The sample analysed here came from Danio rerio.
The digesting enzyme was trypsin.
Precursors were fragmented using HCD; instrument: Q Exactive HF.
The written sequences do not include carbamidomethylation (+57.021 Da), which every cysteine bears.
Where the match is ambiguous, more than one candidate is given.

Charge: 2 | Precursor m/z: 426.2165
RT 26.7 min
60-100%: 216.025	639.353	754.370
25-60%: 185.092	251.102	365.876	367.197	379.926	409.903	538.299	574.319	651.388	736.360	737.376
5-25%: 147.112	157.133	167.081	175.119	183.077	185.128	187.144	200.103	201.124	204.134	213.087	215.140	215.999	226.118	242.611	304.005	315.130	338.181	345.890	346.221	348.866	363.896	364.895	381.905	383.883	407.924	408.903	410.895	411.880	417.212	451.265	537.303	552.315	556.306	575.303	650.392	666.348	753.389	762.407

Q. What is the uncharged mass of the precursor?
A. The neutral mass is 850.418 Da, from (m/z − 1.00728) × 2.

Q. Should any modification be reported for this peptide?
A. None to report.

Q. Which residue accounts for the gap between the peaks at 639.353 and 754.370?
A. The two peaks differ by 115.017; this matches aspartate (D), residue mass 115.027.

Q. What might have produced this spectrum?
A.
* PDTSLYR - 99%

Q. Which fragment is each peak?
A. 175.119 = y1 | 185.092 = a2 | 213.087 = b2 | 338.181 = y2 | 417.212 = p-H2O²⁺ | 451.265 = y3 | 538.299 = y4 | 639.353 = y5 | 736.360 = y6-H2O | 754.370 = y6

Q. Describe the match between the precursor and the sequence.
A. Taking 426.2165 as the calculated m/z, the error equals 0.0 ppm.

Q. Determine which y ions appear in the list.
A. y1, y2, y3, y4, y5 and y6.

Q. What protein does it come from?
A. Regulator of G-protein signaling 9 (rgs9b, A0A8M9PWJ6), residues 99 to 105.

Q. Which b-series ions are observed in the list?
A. b2.